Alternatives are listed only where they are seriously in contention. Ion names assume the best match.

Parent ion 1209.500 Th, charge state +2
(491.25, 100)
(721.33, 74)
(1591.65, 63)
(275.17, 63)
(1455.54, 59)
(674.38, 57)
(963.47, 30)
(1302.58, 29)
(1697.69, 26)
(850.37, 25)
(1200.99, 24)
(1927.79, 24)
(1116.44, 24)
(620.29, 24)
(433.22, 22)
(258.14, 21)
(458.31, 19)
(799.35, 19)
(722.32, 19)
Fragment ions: y2 +QK = 275.17; y4 +SE = 491.25; y5 +E = 620.29; y6 +T = 721.33; y7 +E = 850.37; y8 +L = 963.47; y11 +SHD = 1302.58; y13 +C[+57.0215]E = 1591.65; b10 = 1116.44; b13 +SHD = 1455.54; b15 +LE = 1697.69; b17 +TE = 1927.79; y2-NH3 = 258.14; precursor-NH3++ = 1200.99
Best hit: TVSGEESHC[+57.0215]ESHDLETESEQK 0.90
PTMs: carbamidomethylation on C9
Elemental formula: C95H148N28O44S
Monoisotopic mass: 2416.9925 Da
Source protein: Ankyrin-2 (Ank2, Q8C8R3)
Measured neutral mass: 2416.985 Da
Residues whose order the peaks leave open: T1-H8, C9-E10, S11-D13, S18-E19, Q20-K21

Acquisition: The analysed material came from Mus musculus. Whole brain lysate pretreated with GDP or GTPγS; anti-Gαo or control IgG crosslinked-bead IP; short SDS-PAGE gel plug, in-gel trypsin digestion; nanoACQUITY UPLC C18, Q Exactive Plus DDA HCD. Experimental condition: material: whole brain lysate immunoprecipitate; treatment: control IgG IP; extract: gel plug in-gel tryptic digest. Digested with trypsin. The peptides were measured on Q Exactive Plus.